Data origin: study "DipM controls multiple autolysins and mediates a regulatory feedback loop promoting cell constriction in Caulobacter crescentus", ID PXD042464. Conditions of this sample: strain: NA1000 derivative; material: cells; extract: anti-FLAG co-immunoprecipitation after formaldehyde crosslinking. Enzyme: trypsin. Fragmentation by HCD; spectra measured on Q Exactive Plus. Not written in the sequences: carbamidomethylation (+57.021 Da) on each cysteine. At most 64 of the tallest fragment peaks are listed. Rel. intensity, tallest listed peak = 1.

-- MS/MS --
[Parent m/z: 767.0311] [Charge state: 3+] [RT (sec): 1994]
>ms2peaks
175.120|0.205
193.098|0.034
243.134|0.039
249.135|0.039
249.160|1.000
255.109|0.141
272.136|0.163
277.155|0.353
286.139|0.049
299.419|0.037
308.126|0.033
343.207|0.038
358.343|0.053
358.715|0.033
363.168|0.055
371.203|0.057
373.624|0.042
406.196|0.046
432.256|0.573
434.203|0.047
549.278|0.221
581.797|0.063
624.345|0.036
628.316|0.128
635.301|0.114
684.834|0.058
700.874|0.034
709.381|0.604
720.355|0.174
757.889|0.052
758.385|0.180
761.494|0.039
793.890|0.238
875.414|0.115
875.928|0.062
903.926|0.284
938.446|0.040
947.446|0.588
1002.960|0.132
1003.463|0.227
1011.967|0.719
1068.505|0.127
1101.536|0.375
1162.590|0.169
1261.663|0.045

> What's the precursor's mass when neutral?
2298.071 Da, which is the difference m/z − 1.00728 multiplied by 3.

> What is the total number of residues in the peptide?
20 amino acid residues.

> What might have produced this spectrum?
YLESGYFAVGDRSPEPNNQR
Confidence: 99%

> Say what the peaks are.
175.120 = y1+, 628.316 = y5+, 549.278 = y9++, 635.301 = y11++, 684.834 = y12++, 720.355 = y13++, 793.890 = y14++, 875.414 = y15++, 903.926 = y16++, 947.446 = y17++, 1011.967 = y18++, 1068.505 = y19++, 277.155 = b2+, 406.196 = b3+, 938.446 = y17-H2O++, 1002.960 = y18-H2O++, 1003.463 = y18-NH3++, 249.160 = a2+, 243.134 = internal LE, 308.126 = internal SGY
Another precursor seems to contribute: DRVPGVSFAGDGSLR, charge 2, m/z 766.89; its peaks: 272.136 = b2+, 371.203 = b3+, 432.256 = y4+, 624.345 = b6+, 1101.536 = b11+, 1162.590 = y12+